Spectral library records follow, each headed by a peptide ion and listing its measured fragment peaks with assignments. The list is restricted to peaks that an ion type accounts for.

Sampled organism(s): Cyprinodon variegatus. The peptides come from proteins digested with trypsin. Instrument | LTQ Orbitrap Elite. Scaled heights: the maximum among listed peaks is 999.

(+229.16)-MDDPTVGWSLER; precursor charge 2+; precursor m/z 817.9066
{175.119, 241} <y1>
{230.170, 497} <tag ion>
{287.136, 62} <y2-NH3>
{333.216, 84} <a1>
{355.198, 65} <int. PTVG>
{361.211, 94} <b1>
{413.202, 76} <int. DPTV>
{476.239, 143} <b2>
{591.264, 580} <b3>
{747.379, 68} <y6>
{771.352, 76} <b5-H2O>
{789.361, 102} <b5>
{888.431, 52} <b6>
{945.455, 146} <b7>
{1027.528, 87} <y9-NH3>
{1044.545, 999} <y9>
{1634.805, 150} <precursor>
How sure: firm, 99%

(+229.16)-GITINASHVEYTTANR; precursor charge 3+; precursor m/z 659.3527
{110.071, 999} <immonium H>
{175.119, 169} <y1>
{197.104, 56} <int. SH-CO>
{225.098, 96} <int. SH>
{230.170, 187} <tag ion>
{265.119, 54} <int. YT>
{272.135, 85} <y2-NH3>
{287.192, 78} <b1>
{372.281, 115} <a2>
{400.276, 199} <b2>
{461.246, 53} <y4>
{473.329, 59} <a3>
{483.313, 91} <b3-H2O>
{501.323, 588} <b3>
{562.294, 99} <y5>
{586.412, 99} <a4>
{614.407, 359} <b4>
{700.455, 67} <a5>
{725.357, 226} <y6>
{728.450, 504} <b5>
{771.492, 93} <a6>
{799.488, 293} <b6>
{836.386, 64} <y7-H2O>
{854.400, 430} <y7>
{858.524, 100} <a7>
{868.509, 202} <b7-H2O>
{886.519, 322} <b7>
{953.467, 331} <y8>
{1005.568, 56} <b8-H2O>
{1023.578, 56} <b8>
{1090.526, 65} <y9>
How sure: firm, 99%